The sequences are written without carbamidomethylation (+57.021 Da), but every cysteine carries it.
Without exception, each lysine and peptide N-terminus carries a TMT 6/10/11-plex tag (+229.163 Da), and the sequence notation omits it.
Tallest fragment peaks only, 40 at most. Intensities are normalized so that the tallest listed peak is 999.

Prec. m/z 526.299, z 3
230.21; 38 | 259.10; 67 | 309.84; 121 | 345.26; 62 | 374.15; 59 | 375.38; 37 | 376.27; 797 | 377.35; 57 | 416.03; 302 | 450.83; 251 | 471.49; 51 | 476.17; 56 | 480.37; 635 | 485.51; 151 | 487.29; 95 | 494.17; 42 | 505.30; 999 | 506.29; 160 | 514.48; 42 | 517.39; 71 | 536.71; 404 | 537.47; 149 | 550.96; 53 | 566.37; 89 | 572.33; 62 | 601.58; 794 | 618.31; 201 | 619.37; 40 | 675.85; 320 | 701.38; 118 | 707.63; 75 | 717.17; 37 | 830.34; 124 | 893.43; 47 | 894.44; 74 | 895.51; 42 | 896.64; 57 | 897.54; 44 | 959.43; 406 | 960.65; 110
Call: AALSEEELEK - 0.99
Elemental formula: C63[13C]8H119N13[15N]2O24
Calculated mass: 1575.8761 Da
Matched intensity: 73%
Protein match: Eukaryotic translation initiation factor 4 gamma 1 (EIF4G1, Q04637)
Protein positions: 1235-1244
Stretches of unproven order: A1-S4
Fragment ions: [(309.84, "y3^2+"), (374.15, "y4^2+"), (376.27, "y1"), (377.35, "y1 isotope"), (416.03, "b6^2+"), (480.37, "b7^2+"), (487.29, "y2-H2O"), (505.30, "y2"), (506.29, "y2 isotope"), (536.71, "b8^2+"), (572.33, "b4"), (601.58, "b9^2+"), (618.31, "y3"), (619.37, "y3 isotope"), (701.38, "b5"), (830.34, "b6"), (959.43, "b7")]

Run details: Material from Homo sapiens was analysed. Sample conditions: material: cells (streptavidin-enriched proximity-labeled proteins); genotype: doxycycline-inducible AT1R-APEX overexpression; extract: biotin-streptavidin enrichment; method: TMT multiplexed labeling, Orbitrap. Cleavage enzyme: trypsin. Fragmentation method: CID. The fragment scans are low resolution (about ±0.5 m/z).